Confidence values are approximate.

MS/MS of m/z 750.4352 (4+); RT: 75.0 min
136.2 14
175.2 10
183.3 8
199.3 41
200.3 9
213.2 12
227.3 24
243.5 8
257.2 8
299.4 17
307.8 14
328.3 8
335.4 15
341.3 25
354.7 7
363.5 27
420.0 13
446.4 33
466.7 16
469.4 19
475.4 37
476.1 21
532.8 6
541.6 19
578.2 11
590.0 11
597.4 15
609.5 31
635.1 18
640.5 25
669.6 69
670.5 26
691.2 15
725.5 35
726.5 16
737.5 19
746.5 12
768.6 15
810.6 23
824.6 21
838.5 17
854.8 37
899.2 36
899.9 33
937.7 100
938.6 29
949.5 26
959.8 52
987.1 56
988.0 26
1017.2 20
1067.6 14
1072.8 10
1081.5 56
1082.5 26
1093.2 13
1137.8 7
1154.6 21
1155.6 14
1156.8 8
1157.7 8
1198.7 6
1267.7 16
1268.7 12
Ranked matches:
1) RAIQQQIENPLAQQILSGELVPGKVIR [firm]
PTMs: none; Elemental formula: C132H228N40O39; Calculated monoisotopic mass: 2997.7087 Da; Intensity explained: 44%; Cleavages seen: 15 of 26; Order not fixed by the main ion series: R1-I3, E8-N9, A12-Q14, G18-L20, P22-I26
Interpreted peaks: y1 at 175.2, b5(2+) at 299.4, y6(2+) at 335.4, b3 at 341.3, b6(2+) at 363.5, b7(2+) at 420.0, b4 at 469.4, b9(2+) at 541.6, y11(2+) at 578.2, b10(2+) at 590.0, b5 at 597.4, y18(3+) at 640.5, y6 at 669.6, y6+i at 670.5, y13(2+) at 691.2, b6 at 725.5, b6+i at 726.5, y7 at 768.6, b7 at 838.5, y16(2+) at 854.8, y18(2+) at 959.8, y10 at 1067.6, y20(2+) or b9 at 1081.5, y11 at 1154.6, y11+i at 1155.6, y12 at 1267.7, y12+i at 1268.7

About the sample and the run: The proteins underwent trypsin digestion. The peptide ions were fragmented by HCD; the mass spectrometer was Orbitrap Fusion. Fragments were measured at unit resolution, so match them within 0.5 m/z.